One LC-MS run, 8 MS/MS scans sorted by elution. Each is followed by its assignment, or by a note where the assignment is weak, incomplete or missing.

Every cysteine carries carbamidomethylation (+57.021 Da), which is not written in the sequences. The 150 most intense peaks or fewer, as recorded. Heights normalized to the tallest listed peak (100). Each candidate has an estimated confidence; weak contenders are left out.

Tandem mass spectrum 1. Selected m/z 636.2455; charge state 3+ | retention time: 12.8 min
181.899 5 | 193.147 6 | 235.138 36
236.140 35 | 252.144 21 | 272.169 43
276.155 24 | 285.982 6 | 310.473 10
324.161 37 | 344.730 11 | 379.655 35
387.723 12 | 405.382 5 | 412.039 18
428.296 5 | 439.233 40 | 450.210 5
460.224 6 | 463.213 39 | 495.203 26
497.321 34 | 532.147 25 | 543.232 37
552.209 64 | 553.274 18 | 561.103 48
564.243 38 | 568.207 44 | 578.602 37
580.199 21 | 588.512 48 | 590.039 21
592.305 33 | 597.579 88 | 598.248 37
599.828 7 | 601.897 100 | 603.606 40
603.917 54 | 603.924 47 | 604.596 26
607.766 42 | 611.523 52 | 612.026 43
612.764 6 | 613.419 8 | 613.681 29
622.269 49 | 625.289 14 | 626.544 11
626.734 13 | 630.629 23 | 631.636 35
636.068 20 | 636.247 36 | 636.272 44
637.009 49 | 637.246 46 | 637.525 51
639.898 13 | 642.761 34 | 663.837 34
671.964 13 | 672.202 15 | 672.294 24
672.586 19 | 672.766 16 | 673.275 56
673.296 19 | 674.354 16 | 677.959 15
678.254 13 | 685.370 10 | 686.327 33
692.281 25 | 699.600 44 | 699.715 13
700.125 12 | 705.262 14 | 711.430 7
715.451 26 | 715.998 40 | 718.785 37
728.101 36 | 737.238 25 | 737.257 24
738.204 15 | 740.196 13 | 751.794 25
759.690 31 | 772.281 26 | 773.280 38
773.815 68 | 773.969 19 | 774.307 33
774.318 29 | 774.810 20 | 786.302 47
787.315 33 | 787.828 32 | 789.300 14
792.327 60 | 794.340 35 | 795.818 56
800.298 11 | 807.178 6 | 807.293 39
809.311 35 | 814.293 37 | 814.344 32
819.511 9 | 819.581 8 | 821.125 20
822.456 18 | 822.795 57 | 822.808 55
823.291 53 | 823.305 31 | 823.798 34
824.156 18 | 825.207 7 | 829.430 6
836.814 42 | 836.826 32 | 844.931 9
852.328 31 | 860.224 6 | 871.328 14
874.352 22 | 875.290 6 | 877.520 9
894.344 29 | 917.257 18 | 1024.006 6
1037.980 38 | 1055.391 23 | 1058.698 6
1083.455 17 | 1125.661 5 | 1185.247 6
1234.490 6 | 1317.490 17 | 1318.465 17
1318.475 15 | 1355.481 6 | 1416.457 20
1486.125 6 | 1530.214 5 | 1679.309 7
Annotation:
ion	m/z
y2+ +EK	276.155
y6+	678.254
y7+ +E	807.293
y13++	772.281
y14++ +T	822.795
b11++	672.766
y7-H2O+	789.300
y12-H3PO4+	1317.490
y12-NH3++	699.715
y14-H3PO4++	773.815
y14-NH3++	814.293
b6-H2O+	685.370
precursor+++	636.247
y14-H3PO4++ M+1	774.318
y14++ M+1	823.291
y14++ M+2	823.798
Suggested sequence: YVTKPNS[Phospho]DDEDDGDEK, 80% or YVT[Phospho]KPNSDDEDDGDEK, 5%
Too few site-determining ions to place the modification firmly.

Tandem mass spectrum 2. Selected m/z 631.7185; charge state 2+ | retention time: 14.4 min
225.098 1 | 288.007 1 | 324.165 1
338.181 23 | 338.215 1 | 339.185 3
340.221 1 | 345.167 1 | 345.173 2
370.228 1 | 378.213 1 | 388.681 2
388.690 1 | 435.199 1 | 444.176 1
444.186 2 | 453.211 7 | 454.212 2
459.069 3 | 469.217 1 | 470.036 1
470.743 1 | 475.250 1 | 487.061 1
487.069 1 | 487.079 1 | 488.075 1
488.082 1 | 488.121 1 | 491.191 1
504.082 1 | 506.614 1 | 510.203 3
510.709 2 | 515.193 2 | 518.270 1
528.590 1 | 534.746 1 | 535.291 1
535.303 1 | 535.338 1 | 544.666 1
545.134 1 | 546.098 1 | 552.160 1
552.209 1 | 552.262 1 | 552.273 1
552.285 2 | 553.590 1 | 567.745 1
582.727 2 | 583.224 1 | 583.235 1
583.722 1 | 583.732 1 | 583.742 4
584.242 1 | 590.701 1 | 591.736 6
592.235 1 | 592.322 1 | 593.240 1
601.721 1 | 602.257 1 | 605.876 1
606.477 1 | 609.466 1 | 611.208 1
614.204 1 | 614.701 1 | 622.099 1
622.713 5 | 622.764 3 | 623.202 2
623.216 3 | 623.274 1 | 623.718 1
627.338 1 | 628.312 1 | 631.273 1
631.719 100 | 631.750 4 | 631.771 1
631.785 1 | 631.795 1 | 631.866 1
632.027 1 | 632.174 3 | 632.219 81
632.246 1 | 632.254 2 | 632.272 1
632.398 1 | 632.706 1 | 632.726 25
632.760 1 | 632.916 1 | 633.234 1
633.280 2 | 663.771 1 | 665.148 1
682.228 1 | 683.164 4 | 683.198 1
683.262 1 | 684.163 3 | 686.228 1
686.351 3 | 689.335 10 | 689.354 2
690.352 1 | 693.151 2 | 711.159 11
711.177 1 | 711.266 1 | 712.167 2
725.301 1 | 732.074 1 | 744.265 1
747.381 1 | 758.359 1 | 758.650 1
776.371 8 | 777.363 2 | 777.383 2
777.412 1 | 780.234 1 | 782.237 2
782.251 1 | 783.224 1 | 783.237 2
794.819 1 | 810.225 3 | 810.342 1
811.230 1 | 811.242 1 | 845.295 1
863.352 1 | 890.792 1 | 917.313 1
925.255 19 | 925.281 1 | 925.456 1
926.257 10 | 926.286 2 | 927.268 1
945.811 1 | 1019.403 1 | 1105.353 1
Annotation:
ion	m/z
y2+ +YR	338.181
y3+ +D	453.211
y4+ +V	552.273
y5+ +H	689.335
y5++	345.173
y6+ +S	776.371
y6++	388.690
y7+ +Y[Phospho]	1019.403
y7++	510.203
b2+ +Y[Phospho]Y[Phospho]	487.069
b4+ +SH	711.159
b5+ +V	810.225
b6+ +D	925.255
b7++ +Y	544.666
y3-H2O+	435.199
y6-H2O+	758.359
b4-H2O+	693.151
a2+	459.069
a3+	546.098
a4+	683.164
a5+	782.237
precursor-H3PO4++	582.727
precursor-H2O++	622.713
precursor-NH3++	623.202
precursor++	631.719
int(SH)	225.098
int(SHV)	324.165
y2+ M+1	339.185
y3+ M+1	454.212
y7++ M+1	510.709
precursor-H3PO4++ M+1	583.224
precursor-H3PO4++ M+2	583.722
precursor-H2O++ M+1	623.216
precursor-H2O++ M+2	623.718
a4+ M+1	684.163
b4+ M+1	712.167
a5+ M+1	783.237
b5+ M+1	811.230
b6+ M+1	926.257
b6+ M+2	927.268
Suggested sequence: Y[Phospho]Y[Phospho]SHVDYR, 99%

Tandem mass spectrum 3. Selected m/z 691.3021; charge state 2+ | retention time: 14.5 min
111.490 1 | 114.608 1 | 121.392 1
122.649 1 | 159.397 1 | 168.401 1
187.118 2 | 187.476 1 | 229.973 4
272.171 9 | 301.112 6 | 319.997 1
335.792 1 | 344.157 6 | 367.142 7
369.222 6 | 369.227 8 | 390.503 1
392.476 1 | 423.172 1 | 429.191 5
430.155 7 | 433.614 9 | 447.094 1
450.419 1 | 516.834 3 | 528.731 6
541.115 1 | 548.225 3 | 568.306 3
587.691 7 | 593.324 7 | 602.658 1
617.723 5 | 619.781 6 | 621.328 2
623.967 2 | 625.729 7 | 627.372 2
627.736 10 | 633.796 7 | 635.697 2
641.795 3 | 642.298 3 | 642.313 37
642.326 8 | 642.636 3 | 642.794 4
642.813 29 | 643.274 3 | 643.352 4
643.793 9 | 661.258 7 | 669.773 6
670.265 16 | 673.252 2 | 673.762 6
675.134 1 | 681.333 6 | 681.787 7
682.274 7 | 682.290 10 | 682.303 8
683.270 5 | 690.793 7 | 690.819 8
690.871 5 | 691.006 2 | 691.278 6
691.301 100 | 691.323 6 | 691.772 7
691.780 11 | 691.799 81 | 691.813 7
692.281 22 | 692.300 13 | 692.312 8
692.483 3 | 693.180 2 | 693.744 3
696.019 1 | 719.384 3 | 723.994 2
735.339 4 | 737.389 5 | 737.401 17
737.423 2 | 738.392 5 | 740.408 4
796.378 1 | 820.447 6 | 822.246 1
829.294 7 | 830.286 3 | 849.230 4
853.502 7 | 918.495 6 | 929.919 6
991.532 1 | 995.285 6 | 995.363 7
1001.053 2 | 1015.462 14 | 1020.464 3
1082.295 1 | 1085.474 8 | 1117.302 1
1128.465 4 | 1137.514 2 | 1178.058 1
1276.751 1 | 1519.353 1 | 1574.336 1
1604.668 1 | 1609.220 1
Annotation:
ion	m/z
y2+ +PR	272.171
y3+ +P	369.222
y7+	737.389
y9+ +PT[Phospho]	1015.462
b3+ +AKS[Phospho]	367.142
b7+	829.294
y7-H2O+	719.384
y8-H3PO4+	820.447
b9-H2O+	995.363
precursor-H3PO4++	642.313
precursor-H2O++	682.290
precursor++	691.301
Suggested sequence: AKS[Phospho]PT[Phospho]PSPSPPR, 95%

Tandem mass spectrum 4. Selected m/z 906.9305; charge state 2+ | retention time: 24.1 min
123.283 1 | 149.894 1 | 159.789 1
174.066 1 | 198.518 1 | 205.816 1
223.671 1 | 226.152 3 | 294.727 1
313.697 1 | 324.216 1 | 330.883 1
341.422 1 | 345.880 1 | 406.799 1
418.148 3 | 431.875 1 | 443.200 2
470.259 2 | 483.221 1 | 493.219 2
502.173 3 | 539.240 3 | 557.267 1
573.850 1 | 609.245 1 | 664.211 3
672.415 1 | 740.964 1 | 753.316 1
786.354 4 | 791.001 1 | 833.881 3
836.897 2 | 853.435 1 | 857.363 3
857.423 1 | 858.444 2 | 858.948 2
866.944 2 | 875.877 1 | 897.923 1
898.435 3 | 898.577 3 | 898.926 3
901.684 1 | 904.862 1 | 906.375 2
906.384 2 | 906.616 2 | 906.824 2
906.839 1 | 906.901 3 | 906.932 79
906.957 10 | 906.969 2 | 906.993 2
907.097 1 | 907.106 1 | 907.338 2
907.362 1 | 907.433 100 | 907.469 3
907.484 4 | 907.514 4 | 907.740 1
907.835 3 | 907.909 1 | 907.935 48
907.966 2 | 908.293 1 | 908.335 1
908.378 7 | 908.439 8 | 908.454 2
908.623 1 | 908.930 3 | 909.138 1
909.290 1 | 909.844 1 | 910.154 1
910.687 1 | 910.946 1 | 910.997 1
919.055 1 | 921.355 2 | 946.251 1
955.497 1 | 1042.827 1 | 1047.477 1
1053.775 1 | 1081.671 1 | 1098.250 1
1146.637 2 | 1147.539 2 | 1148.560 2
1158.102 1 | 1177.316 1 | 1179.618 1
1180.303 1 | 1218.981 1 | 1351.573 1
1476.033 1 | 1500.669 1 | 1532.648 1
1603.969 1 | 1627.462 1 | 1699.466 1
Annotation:
ion	m/z
y2+ +Y[Phospho]R	418.148
y12+	1500.669
b2+ +KP	226.152
b8+	853.435
y3-NH3+	502.173
y14-H2O++	833.881
precursor-H2O++	897.923
precursor++	906.932
Suggested sequence: KPSPQEVSELQATY[Phospho]R, 85%

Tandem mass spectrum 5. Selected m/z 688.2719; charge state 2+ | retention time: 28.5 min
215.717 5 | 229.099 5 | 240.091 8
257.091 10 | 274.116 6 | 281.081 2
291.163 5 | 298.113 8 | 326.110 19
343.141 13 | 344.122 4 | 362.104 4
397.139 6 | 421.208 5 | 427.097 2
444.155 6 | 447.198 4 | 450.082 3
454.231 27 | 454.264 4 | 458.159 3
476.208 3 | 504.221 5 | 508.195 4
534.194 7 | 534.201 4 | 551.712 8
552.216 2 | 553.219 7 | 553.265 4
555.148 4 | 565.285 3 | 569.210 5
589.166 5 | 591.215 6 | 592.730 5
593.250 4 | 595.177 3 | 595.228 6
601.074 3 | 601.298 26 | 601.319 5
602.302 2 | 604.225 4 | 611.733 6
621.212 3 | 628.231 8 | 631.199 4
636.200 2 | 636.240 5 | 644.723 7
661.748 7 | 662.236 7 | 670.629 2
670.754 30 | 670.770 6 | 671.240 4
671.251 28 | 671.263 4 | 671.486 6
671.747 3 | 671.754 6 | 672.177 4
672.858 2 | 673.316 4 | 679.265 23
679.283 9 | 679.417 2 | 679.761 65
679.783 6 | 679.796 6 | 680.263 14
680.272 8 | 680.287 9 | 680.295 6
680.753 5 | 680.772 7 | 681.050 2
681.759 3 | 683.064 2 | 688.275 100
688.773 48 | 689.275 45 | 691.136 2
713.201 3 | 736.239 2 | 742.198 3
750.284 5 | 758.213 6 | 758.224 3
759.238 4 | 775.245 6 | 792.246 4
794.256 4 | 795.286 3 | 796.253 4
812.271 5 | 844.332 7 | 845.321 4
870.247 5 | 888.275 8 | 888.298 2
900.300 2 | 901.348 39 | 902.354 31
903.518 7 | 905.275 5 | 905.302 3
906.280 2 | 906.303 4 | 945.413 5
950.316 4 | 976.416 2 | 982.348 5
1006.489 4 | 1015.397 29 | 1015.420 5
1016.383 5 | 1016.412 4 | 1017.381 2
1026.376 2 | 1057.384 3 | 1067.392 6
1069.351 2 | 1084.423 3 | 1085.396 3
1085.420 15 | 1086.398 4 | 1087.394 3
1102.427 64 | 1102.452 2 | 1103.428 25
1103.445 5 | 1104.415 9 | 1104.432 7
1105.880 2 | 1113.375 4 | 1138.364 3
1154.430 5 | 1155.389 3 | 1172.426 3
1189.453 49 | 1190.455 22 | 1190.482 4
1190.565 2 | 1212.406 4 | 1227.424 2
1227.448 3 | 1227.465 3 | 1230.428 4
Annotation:
ion	m/z
y3+ +SGK	291.163
y4+ +Y	454.231
y5+ +F	601.298
y6+ +Y[Phospho]	844.332
y7+ +G	901.348
y8+ +N	1015.397
y8++	508.195
y9+ +S	1102.427
y9++	551.712
y10+ +S	1189.453
y10++	595.228
b2+ +WS	274.116
b6+	775.245
b8+ +FY	1085.396
b9+ +S	1172.426
y9-H2O+	1084.423
b3-H2O+	343.141
b4-NH3+	458.159
b6-NH3+	758.213
b7-NH3+	905.275
b9-NH3+	1155.389
b10-NH3+	1212.406
a8+	1057.384
precursor-H2O++	679.265
precursor-NH3++	679.761
precursor++	688.275
y9++ M+1	552.216
y5+ M+1	602.302
precursor-NH3++ M+1	680.263
precursor++ M+1	688.773
precursor++ M+2	689.275
y7+ M+1	902.354
b7-NH3+ M+1	906.280
b8+ M+1	1086.398
b8+ M+2	1087.394
y9+ M+1	1103.428
y9+ M+2	1104.432
y10+ M+1	1190.455
Suggested sequence: WSSNGY[Phospho]FYSGK, 99%

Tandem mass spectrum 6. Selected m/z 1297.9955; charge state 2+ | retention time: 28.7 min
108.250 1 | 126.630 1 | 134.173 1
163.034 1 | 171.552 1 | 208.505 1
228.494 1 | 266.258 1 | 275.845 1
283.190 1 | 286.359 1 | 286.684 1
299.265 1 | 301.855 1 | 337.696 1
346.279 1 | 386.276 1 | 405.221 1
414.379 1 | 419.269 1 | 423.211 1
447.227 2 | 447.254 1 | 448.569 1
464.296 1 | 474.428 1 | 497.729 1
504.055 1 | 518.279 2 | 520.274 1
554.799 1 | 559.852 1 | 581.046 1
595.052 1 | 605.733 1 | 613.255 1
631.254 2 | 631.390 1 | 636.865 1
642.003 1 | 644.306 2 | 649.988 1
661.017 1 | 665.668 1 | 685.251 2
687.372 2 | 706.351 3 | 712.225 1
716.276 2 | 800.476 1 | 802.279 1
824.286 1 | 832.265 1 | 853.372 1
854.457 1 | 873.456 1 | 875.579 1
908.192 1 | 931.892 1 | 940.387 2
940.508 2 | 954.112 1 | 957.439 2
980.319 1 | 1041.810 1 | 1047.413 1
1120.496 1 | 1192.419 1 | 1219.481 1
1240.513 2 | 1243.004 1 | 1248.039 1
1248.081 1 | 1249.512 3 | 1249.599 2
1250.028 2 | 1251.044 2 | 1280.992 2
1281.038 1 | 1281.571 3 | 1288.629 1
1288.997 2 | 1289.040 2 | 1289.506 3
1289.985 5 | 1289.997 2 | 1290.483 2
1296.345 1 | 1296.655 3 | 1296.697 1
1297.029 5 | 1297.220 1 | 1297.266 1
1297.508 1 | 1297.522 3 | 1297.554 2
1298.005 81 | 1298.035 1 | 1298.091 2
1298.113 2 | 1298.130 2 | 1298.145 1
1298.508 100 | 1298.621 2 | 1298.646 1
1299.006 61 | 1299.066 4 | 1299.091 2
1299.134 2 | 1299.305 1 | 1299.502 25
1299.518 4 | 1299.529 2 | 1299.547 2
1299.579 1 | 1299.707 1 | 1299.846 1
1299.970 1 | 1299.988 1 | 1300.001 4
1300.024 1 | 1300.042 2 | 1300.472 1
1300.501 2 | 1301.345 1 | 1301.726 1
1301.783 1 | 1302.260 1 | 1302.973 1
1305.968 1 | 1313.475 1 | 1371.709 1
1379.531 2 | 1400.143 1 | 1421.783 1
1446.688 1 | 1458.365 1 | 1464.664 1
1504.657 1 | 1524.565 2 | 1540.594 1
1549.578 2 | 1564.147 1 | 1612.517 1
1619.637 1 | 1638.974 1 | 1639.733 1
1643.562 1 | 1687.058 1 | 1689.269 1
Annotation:
ion	m/z
y3+ +WNK	447.227
y4+ +A	518.279
y7+ +S[Phospho]PA	853.372
y8+ +S	940.387
y14+	1619.637
b10+	1047.413
b14+	1540.594
y9-H3PO4+	957.439
y10-H3PO4+	1120.496
precursor-H2O++	1288.997
precursor++	1298.005
precursor-H2O++ M+1	1289.506
precursor-H2O++ M+2	1289.997
Suggested sequence: QCLEDSDAGASNEYDSS[Phospho]PAAWNK, 80% or QCLEDSDAGASNEYDS[Phospho]SPAAWNK, 5%
Too few site-determining ions to place the modification firmly.

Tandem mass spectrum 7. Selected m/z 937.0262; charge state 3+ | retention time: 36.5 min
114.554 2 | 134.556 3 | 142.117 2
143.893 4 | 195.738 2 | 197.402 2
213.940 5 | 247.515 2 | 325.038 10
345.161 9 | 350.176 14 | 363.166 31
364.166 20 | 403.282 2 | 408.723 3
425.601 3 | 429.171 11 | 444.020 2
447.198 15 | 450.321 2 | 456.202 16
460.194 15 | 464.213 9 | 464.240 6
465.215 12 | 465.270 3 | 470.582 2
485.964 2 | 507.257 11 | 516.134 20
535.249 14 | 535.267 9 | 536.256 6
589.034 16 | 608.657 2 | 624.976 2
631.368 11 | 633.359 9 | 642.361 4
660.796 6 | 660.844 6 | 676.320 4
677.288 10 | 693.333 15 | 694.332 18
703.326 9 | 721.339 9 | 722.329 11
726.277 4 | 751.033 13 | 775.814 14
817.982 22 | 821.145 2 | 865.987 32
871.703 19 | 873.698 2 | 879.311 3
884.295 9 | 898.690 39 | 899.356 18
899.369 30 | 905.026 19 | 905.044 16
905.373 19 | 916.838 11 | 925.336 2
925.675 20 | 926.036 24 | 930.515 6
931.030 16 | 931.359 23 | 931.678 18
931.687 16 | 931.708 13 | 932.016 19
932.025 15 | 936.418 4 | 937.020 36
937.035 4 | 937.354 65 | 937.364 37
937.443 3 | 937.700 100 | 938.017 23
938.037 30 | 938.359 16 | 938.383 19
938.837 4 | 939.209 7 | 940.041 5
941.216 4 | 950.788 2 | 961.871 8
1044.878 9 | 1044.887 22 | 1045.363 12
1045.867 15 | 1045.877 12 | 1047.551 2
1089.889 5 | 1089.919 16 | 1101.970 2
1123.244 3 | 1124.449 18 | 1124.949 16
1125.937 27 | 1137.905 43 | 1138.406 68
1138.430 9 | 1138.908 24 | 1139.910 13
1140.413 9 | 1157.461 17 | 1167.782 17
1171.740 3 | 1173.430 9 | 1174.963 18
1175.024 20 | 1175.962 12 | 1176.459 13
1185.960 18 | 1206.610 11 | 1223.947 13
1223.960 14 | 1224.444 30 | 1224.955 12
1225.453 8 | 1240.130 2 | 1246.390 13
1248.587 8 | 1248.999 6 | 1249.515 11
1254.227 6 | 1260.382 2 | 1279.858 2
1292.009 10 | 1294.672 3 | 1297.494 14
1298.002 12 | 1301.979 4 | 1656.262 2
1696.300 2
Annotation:
ion	m/z
y13++	879.311
y16++ +SDE	1044.878
y17++ +W	1137.905
y18++ +A	1173.430
y19++ +T	1223.947
y20++ +F	1297.494
b3+ +NTF	363.166
b4+ +T	464.213
b5+ +A	535.249
b6+ +W	721.339
y18-H3PO4++	1124.449
y19-H3PO4++	1174.963
b3-H2O+	345.161
b6-H2O+	703.326
a5+	507.257
a6+	693.333
precursor-H2O+++	931.030
precursor+++	937.020
b5+ M+1	536.256
precursor-H2O+++ M+1	931.359
precursor-H2O+++ M+2	931.687
precursor-H2O+++ M+3	932.016
precursor-H2O+++ M+3	932.025
precursor+++ M+1	937.354
y18-H3PO4++ M+1	1124.949
y17++ M+1	1138.406
y17++ M+2	1138.908
y19++ M+1	1224.444
y19++ M+2	1224.955
y19++ M+3	1225.453
y20++ M+1	1298.002
Suggested sequence: NTFTAWSDEES[Phospho]DY[Phospho]EIDDRDVNK, 80% or NTFTAWS[Phospho]DEESDY[Phospho]EIDDRDVNK, 5%
Too few site-determining ions to place the modification firmly.

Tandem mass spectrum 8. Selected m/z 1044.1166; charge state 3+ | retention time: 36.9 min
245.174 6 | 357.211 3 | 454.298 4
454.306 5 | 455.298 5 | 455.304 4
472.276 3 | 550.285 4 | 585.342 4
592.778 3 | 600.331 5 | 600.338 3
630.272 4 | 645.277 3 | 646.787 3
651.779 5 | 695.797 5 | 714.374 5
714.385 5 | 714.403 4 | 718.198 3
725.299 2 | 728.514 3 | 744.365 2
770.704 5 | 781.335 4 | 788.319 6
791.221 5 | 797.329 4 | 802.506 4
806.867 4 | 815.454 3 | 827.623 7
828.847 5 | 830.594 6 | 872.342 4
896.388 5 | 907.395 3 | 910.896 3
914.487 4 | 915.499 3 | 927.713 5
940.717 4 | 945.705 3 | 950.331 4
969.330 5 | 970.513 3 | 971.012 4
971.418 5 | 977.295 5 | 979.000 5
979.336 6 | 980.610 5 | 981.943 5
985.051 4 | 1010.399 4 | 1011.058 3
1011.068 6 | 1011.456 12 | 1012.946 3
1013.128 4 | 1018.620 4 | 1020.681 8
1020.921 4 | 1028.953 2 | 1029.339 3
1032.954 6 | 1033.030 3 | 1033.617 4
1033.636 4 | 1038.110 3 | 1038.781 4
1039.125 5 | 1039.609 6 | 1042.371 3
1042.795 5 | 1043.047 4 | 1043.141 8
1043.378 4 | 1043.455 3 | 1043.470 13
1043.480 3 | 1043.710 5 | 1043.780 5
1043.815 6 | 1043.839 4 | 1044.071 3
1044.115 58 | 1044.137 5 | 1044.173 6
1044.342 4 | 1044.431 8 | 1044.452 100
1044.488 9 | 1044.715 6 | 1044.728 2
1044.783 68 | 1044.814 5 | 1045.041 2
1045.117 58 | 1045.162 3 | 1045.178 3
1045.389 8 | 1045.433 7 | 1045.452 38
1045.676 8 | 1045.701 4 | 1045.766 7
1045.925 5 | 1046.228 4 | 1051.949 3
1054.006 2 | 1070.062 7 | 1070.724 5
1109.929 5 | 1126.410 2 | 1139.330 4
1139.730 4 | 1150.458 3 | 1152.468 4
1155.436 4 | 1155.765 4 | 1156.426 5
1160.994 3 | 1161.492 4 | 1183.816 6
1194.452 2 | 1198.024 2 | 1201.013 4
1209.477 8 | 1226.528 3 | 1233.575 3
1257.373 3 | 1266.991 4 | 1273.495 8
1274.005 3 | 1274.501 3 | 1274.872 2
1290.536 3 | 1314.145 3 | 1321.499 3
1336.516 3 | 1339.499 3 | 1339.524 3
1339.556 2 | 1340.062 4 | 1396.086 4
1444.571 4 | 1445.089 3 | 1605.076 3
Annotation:
ion	m/z
y4+	454.306
y5+ +M	585.342
y6+ +E	714.385
y8+ +TV	914.487
b7+	969.330
b22++	1273.495
b20-H2O++	1150.458
precursor-H3PO4+++	1011.456
precursor-H2O+++	1038.110
precursor+++	1044.115
b22++ M+1	1274.005
b22++ M+2	1274.501
Suggested sequence: T[Phospho]REEEEDSTIEASDQVSDDTVEMPLPK, 25% or TREEEEDS[Phospho]TIEASDQVSDDTVEMPLPK, 20% or TREEEEDST[Phospho]IEASDQVSDDTVEMPLPK, 10% or TREEEEDSTIEASDQVS[Phospho]DDTVEMPLPK, 5%
Too few site-determining ions to place the modification firmly.

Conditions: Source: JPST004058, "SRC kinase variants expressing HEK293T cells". The biological material was derived from Homo sapiens. Sample conditions: strain: HEK293T; material: cell lysate; extract: TiO2 phosphopeptide enrichment. Proteins were cut into peptides with trypsin.